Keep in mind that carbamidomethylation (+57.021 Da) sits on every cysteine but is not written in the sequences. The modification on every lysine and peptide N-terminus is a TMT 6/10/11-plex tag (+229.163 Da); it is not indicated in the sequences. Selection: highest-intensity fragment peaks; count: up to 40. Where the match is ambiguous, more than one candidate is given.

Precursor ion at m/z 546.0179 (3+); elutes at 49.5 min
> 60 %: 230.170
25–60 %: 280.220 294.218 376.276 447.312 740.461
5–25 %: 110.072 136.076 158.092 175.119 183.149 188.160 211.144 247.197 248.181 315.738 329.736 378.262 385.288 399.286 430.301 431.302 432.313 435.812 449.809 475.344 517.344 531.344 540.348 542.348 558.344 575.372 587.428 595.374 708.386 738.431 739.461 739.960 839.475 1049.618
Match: KPLTYQAK
P(correct): 99%
Calculated mass: 1635.0328 Da | Backbone bonds with an ion: 6 of 7 | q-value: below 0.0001 | From protein: Chromosome transmission fidelity protein 18 homolog (Chtf18, Q8BIW9) | Residues: 828-835 | Species: Mus musculus
What each peak is: y1 = 376.28; y2 = 447.31; y3 = 575.37; y4 = 738.43; y5 = 839.48; y7 = 1049.62; b1 = 587.43; b1²⁺ = 294.22; b3²⁺ = 399.29; b4²⁺ = 449.81; b5²⁺ = 531.34; b6²⁺ = 595.37; y3-NH3 = 558.34; precursor-NH3³⁺ = 540.35; immonium Y = 136.08; whole tag = 230.17

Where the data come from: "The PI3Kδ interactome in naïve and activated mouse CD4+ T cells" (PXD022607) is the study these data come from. The sample analysed here came from Mus musculus. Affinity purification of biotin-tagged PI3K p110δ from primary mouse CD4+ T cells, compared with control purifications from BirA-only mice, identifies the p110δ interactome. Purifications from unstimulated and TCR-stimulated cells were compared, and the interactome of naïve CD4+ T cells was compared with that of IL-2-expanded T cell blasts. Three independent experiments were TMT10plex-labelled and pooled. Sample conditions: material: CD4+ T cell blasts; extract: streptavidin affinity purification; mixed: p110δ-AviTag vs control pull-down, unstimulated vs TCR-stimulated. Enzyme used for proteolysis: trypsin. Mass spectrometer Q Exactive Plus, fragmentation HCD.